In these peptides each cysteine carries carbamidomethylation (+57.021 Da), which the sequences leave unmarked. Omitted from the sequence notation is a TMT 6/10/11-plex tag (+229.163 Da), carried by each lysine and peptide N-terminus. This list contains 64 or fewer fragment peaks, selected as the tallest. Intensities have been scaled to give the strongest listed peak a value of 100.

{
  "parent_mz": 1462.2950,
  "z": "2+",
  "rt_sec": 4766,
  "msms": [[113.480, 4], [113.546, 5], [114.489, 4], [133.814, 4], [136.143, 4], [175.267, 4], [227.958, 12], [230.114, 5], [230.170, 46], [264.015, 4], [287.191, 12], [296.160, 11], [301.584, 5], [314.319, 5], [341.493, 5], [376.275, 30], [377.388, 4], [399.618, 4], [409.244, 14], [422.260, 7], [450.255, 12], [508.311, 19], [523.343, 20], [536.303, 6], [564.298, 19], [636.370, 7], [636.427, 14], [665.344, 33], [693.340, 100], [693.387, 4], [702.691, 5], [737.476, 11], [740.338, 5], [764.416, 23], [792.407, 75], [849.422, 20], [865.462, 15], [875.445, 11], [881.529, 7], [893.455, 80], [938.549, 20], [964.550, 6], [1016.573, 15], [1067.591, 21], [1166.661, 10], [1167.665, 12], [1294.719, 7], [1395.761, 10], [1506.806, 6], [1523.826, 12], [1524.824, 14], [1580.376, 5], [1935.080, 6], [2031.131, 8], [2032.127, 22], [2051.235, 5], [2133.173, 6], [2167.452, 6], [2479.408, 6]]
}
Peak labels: 376.28 y(1) +K, 523.34 y(2) +F, 636.43 y(3) +L, 737.48 y(4) +T, 881.53 y(6) +GS, 938.55 y(7) +G, 1067.59 y(8) +E, 1166.66 y(9) +V, 1294.72 y(10) +Q, 1395.76 y(11) +T, 1523.83 y(12) +Q, 2031.13 y(17), 287.19 b(1) +G, 450.26 b(2) +Y, 564.30 b(3) +N, 693.34 b(4) +E, 792.41 b(5) +V, 893.46 b(6) +T, 1506.81 y(12)-NH3, 875.45 b(6)-H2O, 422.26 a(2), 536.30 a(3), 665.34 a(4), 764.42 a(5), 865.46 a(6), 230.11 internal-QT, 296.16 internal-TPP, 409.24 internal-PPTL, 508.31 internal-PPTLV, 636.37 internal-PPTLVQ, 230.17 intact tag, 1167.67 y(9) isotope, 1524.82 y(12) isotope
Hits:
#1 GYNEVTPPTLVQTQVEGGSTLFK | near certain
Molecular formula: C126[13C]8H213N29[15N]2O41
Calculated monoisotopic mass: 2922.5744 Da
Precursor mass error: +0.3 ppm
Bond coverage: 17 of 22

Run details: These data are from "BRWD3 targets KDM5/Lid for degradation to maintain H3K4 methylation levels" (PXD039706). Derived from Drosophila melanogaster. Sample conditions: material: embryos; time: 18-24 h after egg laying; extract: anti-HA immunoprecipitation; mixed conditions: BRWD3-HA IP and Oregon-R control IP, 3 replicates each. Digestion was done with trypsin. Instrument: Orbitrap Fusion; fragmentation: HCD.